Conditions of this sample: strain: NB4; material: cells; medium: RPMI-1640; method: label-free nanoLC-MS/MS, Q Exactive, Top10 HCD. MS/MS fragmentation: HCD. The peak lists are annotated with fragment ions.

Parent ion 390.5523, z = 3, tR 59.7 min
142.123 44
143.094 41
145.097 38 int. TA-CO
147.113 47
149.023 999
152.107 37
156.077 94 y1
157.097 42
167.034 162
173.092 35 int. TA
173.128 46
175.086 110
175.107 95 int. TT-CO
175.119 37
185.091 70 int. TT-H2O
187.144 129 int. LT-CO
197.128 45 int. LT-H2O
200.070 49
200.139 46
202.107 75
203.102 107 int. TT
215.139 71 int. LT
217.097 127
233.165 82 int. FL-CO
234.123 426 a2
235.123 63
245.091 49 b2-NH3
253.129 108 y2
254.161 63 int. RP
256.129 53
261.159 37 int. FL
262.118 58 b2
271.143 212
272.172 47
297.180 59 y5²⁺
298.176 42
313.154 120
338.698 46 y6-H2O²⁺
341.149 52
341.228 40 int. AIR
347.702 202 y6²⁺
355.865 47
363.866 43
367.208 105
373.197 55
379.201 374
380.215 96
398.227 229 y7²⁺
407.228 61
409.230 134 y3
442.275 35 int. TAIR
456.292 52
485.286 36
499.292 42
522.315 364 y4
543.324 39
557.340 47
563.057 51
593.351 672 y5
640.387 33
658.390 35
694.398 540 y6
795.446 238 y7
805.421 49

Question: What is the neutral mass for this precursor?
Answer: That works out to 1168.635 Da: (m/z − 1.00728) × 3.

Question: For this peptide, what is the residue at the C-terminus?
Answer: Histidine, written H.

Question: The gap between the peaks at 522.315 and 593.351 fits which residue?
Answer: The difference is 71.036, which corresponds to alanine (A), residue mass 71.037.

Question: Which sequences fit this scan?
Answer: NFLTTAIRPH (0.99)